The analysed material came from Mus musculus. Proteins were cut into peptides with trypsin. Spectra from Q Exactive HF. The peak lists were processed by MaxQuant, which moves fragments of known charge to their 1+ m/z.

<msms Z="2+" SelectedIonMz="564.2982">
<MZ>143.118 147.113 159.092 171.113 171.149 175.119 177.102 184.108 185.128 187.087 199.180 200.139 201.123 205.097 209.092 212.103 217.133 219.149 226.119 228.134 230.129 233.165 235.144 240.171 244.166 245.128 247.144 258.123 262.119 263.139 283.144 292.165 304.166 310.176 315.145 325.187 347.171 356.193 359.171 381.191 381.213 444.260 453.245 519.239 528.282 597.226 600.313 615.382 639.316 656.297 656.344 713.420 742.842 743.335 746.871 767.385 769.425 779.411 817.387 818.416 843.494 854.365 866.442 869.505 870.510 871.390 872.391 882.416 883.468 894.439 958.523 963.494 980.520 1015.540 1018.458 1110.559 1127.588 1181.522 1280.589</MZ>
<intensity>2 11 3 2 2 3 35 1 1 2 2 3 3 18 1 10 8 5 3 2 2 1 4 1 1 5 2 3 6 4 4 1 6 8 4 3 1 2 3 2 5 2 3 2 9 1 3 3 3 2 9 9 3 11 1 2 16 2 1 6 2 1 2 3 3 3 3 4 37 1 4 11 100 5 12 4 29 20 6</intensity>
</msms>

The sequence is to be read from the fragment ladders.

The precursor sits at m/z 564.2982 with charge 2+, so the neutral mass is 1126.582 Da.

Reading the y ions from the C-terminus, with water plus a proton (19.018) as the start:
y1 147.113: +128.095 = K
y2 310.176: +163.063 = Y
y3 381.213: +71.037 = A
y4 528.282: +147.069 = F
y5 656.344: +128.062 = Q
y6 769.425: +113.081 = L/I
y7 883.468: +114.043 = N
y8 980.520: +97.052 = P
The last y ion falls 147.07 short of MH+, which corresponds to F

b ladder, read from the N-terminal end, beginning with a proton (1.007):
b2 245.128: +244.121 = perhaps F + P, or L/I + M (order unknown)
b3 359.171: +114.043 = N
b5 600.313: +241.142 = perhaps L/I + Q (order unknown)
b7 818.416: +218.103 = perhaps A + F (order unknown)
Spacing between the final b ion and MH+ minus water: 291.16 = perhaps K + Y (order unknown)

The matching sequence is FPNLQFAYK, which has a calculated mass of 1126.581 Da. The steps do not tell L from I, so the letters chosen there are not shown by the ladders.

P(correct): 99%
Peak annotations: 980.520 -> y8 | 883.468 -> y7 | 1127.588 -> p | 769.425 -> y6 | 963.494 -> y8-NH3 | 147.113 -> y1 | 212.103 -> internal PN | 656.344 -> y5 | 528.282 -> y4 | 217.133 -> a2 | 310.176 -> y2 | 818.416 -> b7 | 245.128 -> b2 | 381.213 -> y3 | 600.313 -> b5 | 200.139 -> internal NL-CO | 453.245 -> internal PNLQ | 639.316 -> y5-NH3 | 325.187 -> internal PNL | 359.171 -> b3 | 866.442 -> y7-NH3 | 228.134 -> internal NL | 356.193 -> internal NLQ | 292.165 -> y2-H2O | 184.108 -> internal PN-CO | 347.171 -> internal QFA